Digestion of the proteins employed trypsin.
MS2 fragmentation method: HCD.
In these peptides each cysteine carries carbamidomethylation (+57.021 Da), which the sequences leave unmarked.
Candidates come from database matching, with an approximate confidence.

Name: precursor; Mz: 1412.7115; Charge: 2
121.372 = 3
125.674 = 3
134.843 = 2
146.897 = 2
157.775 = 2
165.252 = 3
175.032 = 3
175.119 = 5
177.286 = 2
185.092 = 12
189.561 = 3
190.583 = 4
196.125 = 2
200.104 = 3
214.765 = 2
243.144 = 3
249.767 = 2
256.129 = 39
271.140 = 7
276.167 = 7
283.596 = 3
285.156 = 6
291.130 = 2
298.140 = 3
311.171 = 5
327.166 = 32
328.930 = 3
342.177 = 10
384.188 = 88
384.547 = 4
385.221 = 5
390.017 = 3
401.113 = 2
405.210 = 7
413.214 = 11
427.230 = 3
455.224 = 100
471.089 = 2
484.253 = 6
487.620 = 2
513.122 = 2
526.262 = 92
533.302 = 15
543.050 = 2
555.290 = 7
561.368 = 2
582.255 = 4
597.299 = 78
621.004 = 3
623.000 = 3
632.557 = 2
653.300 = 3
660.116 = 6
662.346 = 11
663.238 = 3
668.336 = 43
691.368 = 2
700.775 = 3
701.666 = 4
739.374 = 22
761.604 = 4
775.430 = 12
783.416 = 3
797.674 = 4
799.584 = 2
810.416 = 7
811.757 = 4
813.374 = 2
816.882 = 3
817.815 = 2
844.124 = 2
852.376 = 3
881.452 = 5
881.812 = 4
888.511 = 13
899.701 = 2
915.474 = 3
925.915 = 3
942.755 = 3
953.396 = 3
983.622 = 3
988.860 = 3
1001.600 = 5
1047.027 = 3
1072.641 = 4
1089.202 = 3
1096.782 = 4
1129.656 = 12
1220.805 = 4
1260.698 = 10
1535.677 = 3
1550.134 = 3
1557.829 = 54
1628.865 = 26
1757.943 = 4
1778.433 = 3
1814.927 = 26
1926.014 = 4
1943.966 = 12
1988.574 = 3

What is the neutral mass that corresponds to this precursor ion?
Applying (m/z − 1.00728) × 2 yields 2823.408 Da.

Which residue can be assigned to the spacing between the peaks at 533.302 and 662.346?
Spacing 129.044 -> glutamate (E), residue mass 129.043.

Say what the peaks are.
175.119 (y1); 276.167 (y2); 405.210 (y3); 533.302 (y4); 662.346 (y5); 775.430 (y6); 888.511 (y7); 1001.600 (y8); 1072.641 (y9); 1129.656 (y10); 1260.698 (y11); 1557.829 (y14); 1628.865 (y15); 1814.927 (y17); 1943.966 (y18); 185.092 (b2); 256.129 (b3); 327.166 (b4); 384.188 (b5); 455.224 (b6); 526.262 (b7); 597.299 (b8); 668.336 (b9); 739.374 (b10); 810.416 (b11); 881.452 (b12); 427.230 (a6); 200.104 (internal AAG); 271.140 (internal AAAG); 285.156 (internal AAAA); 298.140 (internal EAP)

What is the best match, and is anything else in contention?
[Acetyl]-AAAAGAAAAAAAEGEAPAEMGALLLEKETR [0.99]

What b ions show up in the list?
b2, b3, b4, b5, b6, b7, b8, b9, b10, b11 and b12.

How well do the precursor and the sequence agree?
We calculate m/z 1412.7109, so the error is +0.4 ppm.